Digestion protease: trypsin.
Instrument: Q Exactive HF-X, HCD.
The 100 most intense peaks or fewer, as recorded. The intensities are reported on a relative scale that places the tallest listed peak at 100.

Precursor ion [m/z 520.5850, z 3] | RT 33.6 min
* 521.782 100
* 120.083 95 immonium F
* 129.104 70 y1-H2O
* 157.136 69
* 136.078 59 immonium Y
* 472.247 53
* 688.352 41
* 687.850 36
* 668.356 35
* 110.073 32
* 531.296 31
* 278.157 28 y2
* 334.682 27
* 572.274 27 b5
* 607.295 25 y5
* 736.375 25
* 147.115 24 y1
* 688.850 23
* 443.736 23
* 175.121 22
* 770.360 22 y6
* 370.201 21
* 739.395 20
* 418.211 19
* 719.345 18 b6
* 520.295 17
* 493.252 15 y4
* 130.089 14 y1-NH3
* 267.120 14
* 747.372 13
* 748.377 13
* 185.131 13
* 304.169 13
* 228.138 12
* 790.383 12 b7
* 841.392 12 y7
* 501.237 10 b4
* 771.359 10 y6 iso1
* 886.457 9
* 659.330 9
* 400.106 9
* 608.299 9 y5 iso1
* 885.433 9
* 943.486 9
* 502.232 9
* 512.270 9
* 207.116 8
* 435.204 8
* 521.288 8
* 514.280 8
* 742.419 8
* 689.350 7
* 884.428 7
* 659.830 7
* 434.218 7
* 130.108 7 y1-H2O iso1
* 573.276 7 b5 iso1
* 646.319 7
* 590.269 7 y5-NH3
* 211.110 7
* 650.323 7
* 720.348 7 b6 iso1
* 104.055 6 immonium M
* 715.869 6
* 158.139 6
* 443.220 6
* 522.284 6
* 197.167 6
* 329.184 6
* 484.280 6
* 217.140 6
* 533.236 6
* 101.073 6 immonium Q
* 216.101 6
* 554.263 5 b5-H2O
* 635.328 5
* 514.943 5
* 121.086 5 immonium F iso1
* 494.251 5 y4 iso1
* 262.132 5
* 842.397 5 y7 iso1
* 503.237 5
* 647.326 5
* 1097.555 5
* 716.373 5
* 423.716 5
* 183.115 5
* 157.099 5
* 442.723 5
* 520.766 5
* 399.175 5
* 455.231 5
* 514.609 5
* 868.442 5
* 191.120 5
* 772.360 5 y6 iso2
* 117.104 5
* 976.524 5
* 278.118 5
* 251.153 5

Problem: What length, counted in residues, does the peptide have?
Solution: 13 residues in total.

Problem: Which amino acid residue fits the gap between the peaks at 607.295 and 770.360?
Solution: The match is tyrosine (Y): gap 163.065, residue mass 163.063.

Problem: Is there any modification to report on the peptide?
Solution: No, none.

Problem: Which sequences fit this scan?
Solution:
1. KEQDAFAYNSQMK: 99%
Probably co-isolated: KLMSTIHTIDNER (3+, m/z 519.95): y1 (175.121); y3 (418.211); y4 (533.236); y6 (747.372); y7 (884.428)